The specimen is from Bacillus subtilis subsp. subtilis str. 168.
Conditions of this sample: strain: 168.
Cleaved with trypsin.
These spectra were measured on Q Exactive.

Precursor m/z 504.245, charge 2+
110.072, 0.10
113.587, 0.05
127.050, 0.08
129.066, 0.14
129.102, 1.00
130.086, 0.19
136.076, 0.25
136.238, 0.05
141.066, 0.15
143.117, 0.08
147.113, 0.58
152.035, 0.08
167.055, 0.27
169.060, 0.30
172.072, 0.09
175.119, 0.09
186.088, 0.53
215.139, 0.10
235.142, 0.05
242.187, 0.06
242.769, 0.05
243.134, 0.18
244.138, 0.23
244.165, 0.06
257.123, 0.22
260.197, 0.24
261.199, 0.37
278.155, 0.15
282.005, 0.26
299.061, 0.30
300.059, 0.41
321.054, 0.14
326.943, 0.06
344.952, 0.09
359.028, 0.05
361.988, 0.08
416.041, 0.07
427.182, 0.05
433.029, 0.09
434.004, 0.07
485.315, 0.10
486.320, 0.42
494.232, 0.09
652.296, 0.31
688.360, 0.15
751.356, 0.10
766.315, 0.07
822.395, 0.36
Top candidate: GQAVSASEMK - very strong
Chemical formula: C40H70N12O16S | Monoisotopic mass: 1006.4753 Da | Protein: Peptidoglycan DL-endopeptidase CwlO (cwlO, P40767) | Position in protein: 407-416 | Taxon: Bacillus subtilis | Observed mass: 1006.475 Da | Order taken from the database: G1-Q2, S5-A6, S7-E8
Peak annotations: 129.102 = y1-H2O, 130.086 = y1-NH3, 147.113 = y1, 169.060 = b2-NH3, 186.088 = b2, 257.123 = b3, 278.155 = y2, 494.232 = y4, 652.296 = y6, 751.356 = y7, 822.395 = y8